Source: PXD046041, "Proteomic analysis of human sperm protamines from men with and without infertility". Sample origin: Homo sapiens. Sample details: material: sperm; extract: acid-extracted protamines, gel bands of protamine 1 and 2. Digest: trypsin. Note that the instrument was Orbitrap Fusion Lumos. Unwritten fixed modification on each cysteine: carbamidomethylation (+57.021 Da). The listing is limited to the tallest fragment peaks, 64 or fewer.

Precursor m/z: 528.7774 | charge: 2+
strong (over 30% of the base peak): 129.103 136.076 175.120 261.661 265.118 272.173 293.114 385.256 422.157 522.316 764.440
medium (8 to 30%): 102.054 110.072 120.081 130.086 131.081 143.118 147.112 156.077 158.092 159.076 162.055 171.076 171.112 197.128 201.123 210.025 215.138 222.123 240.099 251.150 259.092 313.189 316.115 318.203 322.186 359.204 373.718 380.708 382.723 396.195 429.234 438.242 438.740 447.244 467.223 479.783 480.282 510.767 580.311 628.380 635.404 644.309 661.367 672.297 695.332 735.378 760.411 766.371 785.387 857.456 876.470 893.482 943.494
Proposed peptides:
#1 YEEIHLPR | 0.99
Elemental formula: C48H73N13O14
Precursor error: +0.2 ppm
Intensity explained: 63%
Cleavages seen: 7 of 7
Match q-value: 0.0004
Precursor neutral mass: 1055.540 Da
Order not fixed by the main ion series: none
Identified fragments:
102.054  immonium E
110.072  immonium H
136.076  immonium Y
158.092  y1-17
175.120  y1
251.150  IH internal
259.092  EE internal
261.661  y4^2
265.118  a2
272.173  y2
293.114  b2
318.203  y5^2
373.718  y6-18^2
382.723  y6^2
385.256  y3
422.157  b3
438.242  y7-18^2
438.740  y7-17^2
447.244  y7^2
522.316  y4
635.404  y5
644.309  a5
672.297  b5
764.440  y6
785.387  b6
876.470  y7-17
893.482  y7